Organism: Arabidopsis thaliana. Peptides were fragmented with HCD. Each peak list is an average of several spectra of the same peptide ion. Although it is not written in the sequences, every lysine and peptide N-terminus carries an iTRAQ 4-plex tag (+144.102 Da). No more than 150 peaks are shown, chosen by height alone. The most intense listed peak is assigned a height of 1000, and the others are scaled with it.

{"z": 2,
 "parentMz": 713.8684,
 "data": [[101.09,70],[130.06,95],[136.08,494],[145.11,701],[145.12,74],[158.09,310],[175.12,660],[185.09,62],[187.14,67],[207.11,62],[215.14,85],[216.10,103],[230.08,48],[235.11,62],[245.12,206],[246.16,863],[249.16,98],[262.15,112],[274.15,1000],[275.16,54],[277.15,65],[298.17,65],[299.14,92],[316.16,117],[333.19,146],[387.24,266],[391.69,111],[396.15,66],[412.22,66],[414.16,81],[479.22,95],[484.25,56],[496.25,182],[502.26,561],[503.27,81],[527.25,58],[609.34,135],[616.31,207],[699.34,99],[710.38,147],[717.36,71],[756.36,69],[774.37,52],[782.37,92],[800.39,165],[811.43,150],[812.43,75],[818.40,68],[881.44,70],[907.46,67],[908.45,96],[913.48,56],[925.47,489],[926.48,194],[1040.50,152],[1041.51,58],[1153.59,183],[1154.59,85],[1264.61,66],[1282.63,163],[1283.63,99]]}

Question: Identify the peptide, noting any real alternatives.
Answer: ELN(deam)NTTLYASR
Reliability: confident, 99%

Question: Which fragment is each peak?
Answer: 136.08 (immonium Y) | 145.11 (tag ion) | 158.09 (y(1)-17) | 175.12 (y(1)) | 187.14 (int. TL-28) | 207.11 (int. YA-28) | 215.14 (int. TL) | 216.10 (int. NT) | 230.08 (int. N(deam)N) | 235.11 (int. YA) | 245.12 (y(2)-17) | 246.16 (a(1)) | 249.16 (int. LY-28) | 262.15 (y(2)) | 274.15 (b(1)) | 275.16 (b(1) M+1) | 277.15 (int. LY) | 316.16 (y(3)-17) | 333.19 (y(3)) | 387.24 (b(2)) | 479.22 (y(4)-17) | 484.25 (b(3)-18) | 496.25 (y(4)) | 502.26 (b(3)) | 503.27 (b(3) M+1) | 609.34 (y(5)) | 616.31 (b(4)) | 699.34 (b(5)-18) | 710.38 (y(6)) | 717.36 (b(5)) | 800.39 (b(6)-18) | 811.43 (y(7)) | 812.43 (y(7) M+1) | 818.40 (b(6)) | 907.46 (y(8)-18) | 908.45 (y(8)-17) | 913.48 (b(7)-18) | 925.47 (y(8)) | 926.48 (y(8) M+1) | 1040.50 (y(9)) | 1041.51 (y(9) M+1) | 1153.59 (y(10)) | 1154.59 (y(10) M+1)

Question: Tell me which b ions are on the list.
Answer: b1, b2, b3, b4, b5 and b6.

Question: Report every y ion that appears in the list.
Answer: y1, y2, y3, y4, y5, y6, y7, y8, y9 and y10.